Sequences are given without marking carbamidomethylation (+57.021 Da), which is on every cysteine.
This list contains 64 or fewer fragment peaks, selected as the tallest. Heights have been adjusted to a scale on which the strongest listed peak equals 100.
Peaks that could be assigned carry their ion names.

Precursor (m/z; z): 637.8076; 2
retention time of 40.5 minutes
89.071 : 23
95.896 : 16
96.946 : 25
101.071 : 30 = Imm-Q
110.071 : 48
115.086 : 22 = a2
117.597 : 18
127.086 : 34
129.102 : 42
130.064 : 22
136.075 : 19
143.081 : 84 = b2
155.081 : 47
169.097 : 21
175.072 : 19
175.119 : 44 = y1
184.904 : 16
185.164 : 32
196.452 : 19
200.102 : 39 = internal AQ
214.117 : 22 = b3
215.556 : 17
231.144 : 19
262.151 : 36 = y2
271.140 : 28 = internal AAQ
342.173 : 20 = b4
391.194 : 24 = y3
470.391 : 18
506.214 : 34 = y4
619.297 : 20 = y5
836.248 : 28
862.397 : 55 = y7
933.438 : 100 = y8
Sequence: AAAQAGWLDESR
Certainty: near certain
Bonds covered: 9 of 11; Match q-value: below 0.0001; Protein match: Delta-aminolevulinic acid dehydratase (hemB, A0A0K2GB49); Precursor neutral mass: 1273.601 Da

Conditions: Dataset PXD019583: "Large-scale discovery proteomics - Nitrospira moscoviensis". Sampled organism(s): Nitrospira moscoviensis. Conditions of this sample: run type: fraction series; strain: M-1; genome: NZ_CP011801.1; material: cells; medium: NOB mineral salts medium with nitrite; setting: membrane bioreactor, steady state; extract: soluble protein fraction, high pH reversed-phase fractionated; fraction: high pH fraction 8. Protein digestion was performed with trypsin. The peptides were measured on Q Exactive.